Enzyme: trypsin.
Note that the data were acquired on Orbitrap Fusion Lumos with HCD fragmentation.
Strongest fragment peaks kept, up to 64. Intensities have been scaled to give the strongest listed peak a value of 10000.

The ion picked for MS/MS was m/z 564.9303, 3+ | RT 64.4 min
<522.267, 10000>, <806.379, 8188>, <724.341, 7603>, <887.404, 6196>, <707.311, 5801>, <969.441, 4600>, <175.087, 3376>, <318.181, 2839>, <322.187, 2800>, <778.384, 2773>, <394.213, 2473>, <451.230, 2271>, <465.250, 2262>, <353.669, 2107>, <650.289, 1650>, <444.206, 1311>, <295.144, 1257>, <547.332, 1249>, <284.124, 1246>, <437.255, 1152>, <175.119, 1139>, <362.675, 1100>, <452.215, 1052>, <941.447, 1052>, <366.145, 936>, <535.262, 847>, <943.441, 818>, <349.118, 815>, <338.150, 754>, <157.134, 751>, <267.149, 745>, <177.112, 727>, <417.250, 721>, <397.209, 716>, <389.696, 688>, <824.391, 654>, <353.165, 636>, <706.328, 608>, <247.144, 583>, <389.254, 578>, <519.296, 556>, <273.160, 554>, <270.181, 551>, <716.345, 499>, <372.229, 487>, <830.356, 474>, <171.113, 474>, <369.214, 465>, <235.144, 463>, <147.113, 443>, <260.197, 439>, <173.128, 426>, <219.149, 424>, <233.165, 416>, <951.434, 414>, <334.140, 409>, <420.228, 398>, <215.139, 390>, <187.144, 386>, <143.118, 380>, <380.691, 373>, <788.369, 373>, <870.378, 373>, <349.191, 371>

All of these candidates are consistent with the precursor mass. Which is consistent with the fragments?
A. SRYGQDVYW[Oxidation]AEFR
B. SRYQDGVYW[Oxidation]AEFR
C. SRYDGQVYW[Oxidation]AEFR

The answer is SRYQDGVYW[Oxidation]AEFR, option B. b and y ions that find a matching peak: 11 for A, 13 for B and 11 for C.

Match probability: 0.90
Marked peaks:
mz,ion
175.119,y1
322.187,y2
338.150,internal YW[Oxidation]-CO
353.669,y5-H2O^2+
362.675,y5^2+
366.145,internal YW[Oxidation]
444.206,y6^2+
451.230,y3
522.267,y4
535.262,b4
650.289,b5
706.328,y5-H2O
707.311,b6
724.341,y5
778.384,a7
788.369,b7-H2O
806.379,b7
870.378,y6-NH3
887.404,y6
941.447,a8
951.434,b8-H2O
969.441,b8